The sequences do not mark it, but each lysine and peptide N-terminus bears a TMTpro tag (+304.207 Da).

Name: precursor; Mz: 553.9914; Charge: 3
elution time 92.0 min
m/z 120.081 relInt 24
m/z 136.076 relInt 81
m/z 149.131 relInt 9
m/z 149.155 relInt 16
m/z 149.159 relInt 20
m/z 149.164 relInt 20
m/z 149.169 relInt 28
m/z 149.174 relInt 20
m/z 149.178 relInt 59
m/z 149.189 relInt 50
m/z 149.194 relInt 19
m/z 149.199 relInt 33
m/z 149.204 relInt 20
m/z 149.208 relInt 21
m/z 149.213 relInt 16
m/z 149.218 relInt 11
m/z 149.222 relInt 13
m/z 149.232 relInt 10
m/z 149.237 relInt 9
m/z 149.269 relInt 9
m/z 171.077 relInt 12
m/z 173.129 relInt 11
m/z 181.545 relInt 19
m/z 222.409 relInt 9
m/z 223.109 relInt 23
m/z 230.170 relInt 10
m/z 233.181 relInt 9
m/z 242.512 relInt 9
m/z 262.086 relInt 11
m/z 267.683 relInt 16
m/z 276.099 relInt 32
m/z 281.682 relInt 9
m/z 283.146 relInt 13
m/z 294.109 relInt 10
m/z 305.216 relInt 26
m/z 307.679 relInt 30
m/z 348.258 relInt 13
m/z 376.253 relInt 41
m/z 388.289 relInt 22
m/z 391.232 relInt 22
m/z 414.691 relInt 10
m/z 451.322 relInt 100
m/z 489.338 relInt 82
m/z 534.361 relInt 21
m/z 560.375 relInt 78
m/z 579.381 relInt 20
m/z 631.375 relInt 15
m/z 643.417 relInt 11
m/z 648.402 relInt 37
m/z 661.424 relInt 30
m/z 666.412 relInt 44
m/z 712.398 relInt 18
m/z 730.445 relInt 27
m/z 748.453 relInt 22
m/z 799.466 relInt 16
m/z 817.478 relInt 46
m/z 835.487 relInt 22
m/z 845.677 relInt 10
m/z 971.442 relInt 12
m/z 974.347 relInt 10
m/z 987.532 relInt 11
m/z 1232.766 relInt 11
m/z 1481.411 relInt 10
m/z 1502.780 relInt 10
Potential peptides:
- ALATSSINM[+15.9949]K [0.99]
Modified residues: oxidation on M9 | Precursor mass error: +0.1 ppm | Explained intensity: 38% | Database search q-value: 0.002 | From protein: EH domain-binding protein 1 (Ehbp1, Q69ZW3) | Protein's organism: Mus musculus | Observed mass: 1658.952 Da | Order not shown by the fragments: N8-M9
Marked peaks: y1 at 451.322, b2 at 489.338, b3 at 560.375, b6-H2O at 817.478, b1 at 376.253, y3-CH4SO at 648.402, b4 at 661.424, b5-H2O at 730.445, whole tag at 305.216, b5 at 748.453, b6 at 835.487, y2-CH4SO at 534.361, y3 at 712.398, a1 at 348.258, b4-H2O at 643.417

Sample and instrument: The analysed material came from Mus musculus. Experimental condition: strain: Ts65Dn x B6C3F1 offspring; material: cerebral cortex synaptic fraction; extract: Triton-insoluble synaptic fraction. The sample was digested using trypsin. Spectra from Orbitrap Fusion.